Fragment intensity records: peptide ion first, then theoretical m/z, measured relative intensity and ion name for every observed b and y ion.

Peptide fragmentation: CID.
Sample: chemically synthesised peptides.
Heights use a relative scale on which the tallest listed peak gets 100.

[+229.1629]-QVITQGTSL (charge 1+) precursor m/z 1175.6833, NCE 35
358.23|21 = b1 / 457.30|38 = b2 / 570.38|70 = b3
606.31|2 = y6 / 671.43|41 = b4 / 799.49|74 = b5
818.46|2 = y8 / 856.51|44 = b6 / 957.56|78 = b7
1044.59|100 = b8

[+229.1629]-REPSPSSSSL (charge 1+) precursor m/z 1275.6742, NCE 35
386.27|46 = b1 / 393.20|2 = y4 / 480.23|8 = y5
515.31|100 = b2 / 577.28|32 = y6 / 612.37|7 = b3
664.31|15 = y7 / 699.40|22 = b4 / 761.37|35 = y8
796.45|6 = b5 / 883.48|16 = b6 / 890.41|15 = y9
970.52|20 = b7 / 1057.55|25 = b8 / 1144.58|95 = b9

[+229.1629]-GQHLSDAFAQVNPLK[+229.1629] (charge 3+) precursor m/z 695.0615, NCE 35
293.71|3 = y3²⁺ / 333.20|2 = b4²⁺ / 350.73|4 = y4²⁺
376.28|28 = y1 / 400.27|2 = y5²⁺ / 415.25|5 = b2
434.23|6 = b6²⁺ / 464.29|3 = y6²⁺ / 469.75|8 = b7²⁺
489.36|9 = y2 / 499.81|3 = y7²⁺ / 543.28|14 = b8²⁺
552.31|3 = b3 / 573.35|6 = y8²⁺ / 578.80|27 = b9²⁺
586.41|60 = y3 / 608.87|3 = y9²⁺ / 642.83|80 = b10²⁺
665.39|7 = b4 / 666.38|8 = y10²⁺ / 700.46|32 = y4
749.39|100 = b12²⁺ / 752.43|3 = b5 / 766.44|5 = y12²⁺
797.91|8 = b13²⁺ / 799.52|16 = y5 / 834.97|2 = y13²⁺
854.45|21 = b14²⁺ / 867.45|3 = b6 / 899.00|1 = y14²⁺
927.58|13 = y6 / 938.49|5 = b7 / 998.62|3 = y7
1085.56|3 = b8 / 1145.69|1 = y8 / 1156.59|4 = b9
1216.73|1 = y9 / 1284.65|1 = b10 / 1383.72|2 = b11

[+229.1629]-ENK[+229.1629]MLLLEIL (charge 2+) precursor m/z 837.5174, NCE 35
537.82|9 = b5²⁺ / 594.36|18 = b6²⁺ / 650.91|23 = b7²⁺
658.41|1 = y9²⁺ / 715.43|100 = b8²⁺ / 771.97|62 = b9²⁺
961.55|1 = b4 / 1074.64|1 = b5 / 1187.72|2 = b6
1300.81|1 = b7 / 1429.85|1 = b8

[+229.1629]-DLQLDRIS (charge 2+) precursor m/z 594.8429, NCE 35
345.20|17 = b1 / 375.24|29 = y3 / 458.28|6 = b2
485.78|100 = b6²⁺ / 490.26|3 = y4 / 542.32|32 = b7²⁺
603.35|2 = y5 / 699.42|10 = b4 / 731.40|3 = y6
814.45|43 = b5 / 844.49|18 = y7 / 970.55|2 = b6

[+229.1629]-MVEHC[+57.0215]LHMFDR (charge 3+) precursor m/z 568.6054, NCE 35
175.12|18 = y1 / 290.15|4 = y2 / 353.16|20 = y5²⁺
361.21|6 = b1 / 363.69|33 = b4²⁺ / 409.70|14 = y6²⁺
437.21|31 = y3 / 443.71|67 = b5²⁺ / 460.28|10 = b2
489.72|24 = y7²⁺ / 500.25|33 = b6²⁺ / 558.25|41 = y8²⁺
589.32|75 = b3 / 622.77|4 = y9²⁺ / 634.30|20 = b8²⁺
672.30|8 = y10²⁺ / 705.31|100 = y5 / 707.84|18 = b9²⁺
726.38|49 = b4 / 765.35|90 = b10²⁺ / 818.40|45 = y6
886.41|12 = b5 / 978.43|18 = y7 / 999.50|24 = b6

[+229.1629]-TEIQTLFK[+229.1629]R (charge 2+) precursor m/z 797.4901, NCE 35
331.22|27 = b1 / 460.26|100 = b2 / 511.32|5 = y6²⁺
532.38|14 = y2 / 567.86|65 = y7²⁺ / 573.34|46 = b3
632.38|16 = y8²⁺ / 679.45|38 = y3 / 701.40|65 = b4
710.43|95 = b8²⁺ / 802.45|19 = b5 / 893.58|51 = y5
915.53|32 = b6 / 1021.64|62 = y6 / 1062.60|24 = b7
1134.72|78 = y7 / 1263.76|46 = y8 / 1419.86|57 = b8

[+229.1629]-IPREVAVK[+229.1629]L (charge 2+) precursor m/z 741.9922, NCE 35
343.25|37 = b1 / 448.28|1 = b6²⁺ / 489.36|28 = y2
497.82|2 = b7²⁺ / 570.87|65 = y8²⁺ / 588.43|12 = y3
596.41|8 = b3 / 659.47|15 = y4 / 676.44|100 = b8²⁺
725.45|14 = b4 / 758.53|17 = y5 / 824.52|6 = b5
887.58|16 = y6 / 895.56|9 = b6 / 994.62|19 = b7
1043.68|1 = y7 / 1140.73|43 = y8

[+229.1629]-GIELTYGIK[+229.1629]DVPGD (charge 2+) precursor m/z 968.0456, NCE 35
400.28|4 = b2 / 529.32|13 = b3 / 642.40|7 = b4
703.89|3 = y11²⁺ / 717.44|13 = b9²⁺ / 743.45|10 = b5
774.96|100 = b10²⁺ / 824.49|94 = b11²⁺ / 859.47|21 = y6
873.02|3 = b12²⁺ / 901.53|10 = b13²⁺ / 906.51|9 = b6
1029.58|7 = y8 / 1076.62|6 = b8 / 1192.64|4 = y9
1293.69|4 = y10 / 1406.77|3 = y11 / 1535.82|1 = y12
1548.90|3 = b10 / 1647.97|3 = b11 / 1648.90|3 = y13

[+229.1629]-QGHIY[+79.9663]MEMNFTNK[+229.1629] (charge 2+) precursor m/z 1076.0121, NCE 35
358.23|13 = b1 / 376.28|18 = y1 / 415.25|10 = b2
490.32|18 = y2 / 492.26|1 = y6²⁺ / 552.31|33 = b3
584.76|4 = b7²⁺ / 591.37|17 = y3 / 650.28|1 = b8²⁺
665.39|29 = b4 / 707.30|3 = b9²⁺ / 738.43|19 = y4
780.83|3 = b10²⁺ / 800.36|7 = y10²⁺ / 831.36|2 = b11²⁺
852.48|19 = y5 / 868.89|4 = y11²⁺ / 888.38|100 = b12²⁺
897.40|7 = y12²⁺ / 908.42|14 = b5 / 983.52|42 = y6
1039.46|18 = b6 / 1112.56|14 = y7 / 1168.51|19 = b7
1243.60|18 = y8 / 1299.55|10 = b8 / 1413.59|11 = b9
1486.63|30 = y9 / 1560.66|9 = b10 / 1599.71|16 = y10
1661.71|2 = b11 / 1736.77|6 = y11 / 1775.75|11 = b12
1793.80|14 = y12

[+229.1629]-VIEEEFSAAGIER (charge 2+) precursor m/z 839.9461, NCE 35
304.16|3 = y2 / 329.24|53 = b1 / 417.25|2 = y3
425.72|8 = y8²⁺ / 442.32|24 = b2 / 474.27|11 = y4
490.25|2 = y9²⁺ / 545.30|26 = y5 / 554.77|3 = y10²⁺
571.37|35 = b3 / 616.34|18 = y6 / 619.29|14 = y11²⁺
675.83|11 = y12²⁺ / 700.41|50 = b4 / 703.37|18 = y7
829.45|24 = b5 / 850.44|41 = y8 / 976.52|29 = b6
979.48|42 = y9 / 1063.55|24 = b7 / 1108.53|53 = y10
1134.59|20 = b8 / 1205.63|23 = b9 / 1237.57|100 = y11
1262.65|30 = b10 / 1350.65|74 = y12 / 1375.73|9 = b11
1504.77|20 = b12

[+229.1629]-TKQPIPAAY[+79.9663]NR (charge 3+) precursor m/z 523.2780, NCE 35
175.12|4 = y1 / 230.16|3 = b2²⁺ / 289.16|3 = y2
294.19|2 = b3²⁺ / 331.22|1 = b1 / 342.72|11 = b4²⁺
386.16|57 = y6²⁺ / 399.26|100 = b5²⁺ / 447.78|2 = b6²⁺
459.31|15 = b2 / 483.30|7 = b7²⁺ / 491.23|18 = y8²⁺
518.82|2 = b8²⁺ / 532.19|3 = y3 / 587.37|12 = b3
603.23|2 = y4 / 619.31|2 = y10²⁺ / 674.27|1 = y5
697.36|5 = b10²⁺ / 771.32|71 = y6 / 797.51|17 = b5
981.46|1 = y8

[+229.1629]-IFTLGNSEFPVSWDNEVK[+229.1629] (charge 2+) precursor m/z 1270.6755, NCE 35
376.28|13 = y1 / 475.34|16 = y2 / 490.32|19 = b2
591.37|24 = b3 / 604.39|5 = y3 / 704.45|24 = b4
718.43|64 = y4 / 725.38|2 = y10²⁺ / 761.48|16 = b5
833.46|23 = y5 / 875.52|20 = b6 / 962.55|15 = b7
975.49|2 = y15²⁺ / 1019.54|22 = y6 / 1091.59|60 = b8
1099.55|3 = y17²⁺ / 1106.57|50 = y7 / 1205.64|6 = y8
1238.66|88 = b9 / 1302.69|100 = y9 / 1335.71|3 = b10
1434.78|33 = b11 / 1449.76|39 = y10 / 1521.82|9 = b12
1578.80|12 = y11 / 1665.83|16 = y12 / 1707.89|10 = b13
1779.88|9 = y13 / 1822.92|28 = b14 / 1836.90|31 = y14
1936.96|3 = b15 / 1949.98|8 = y15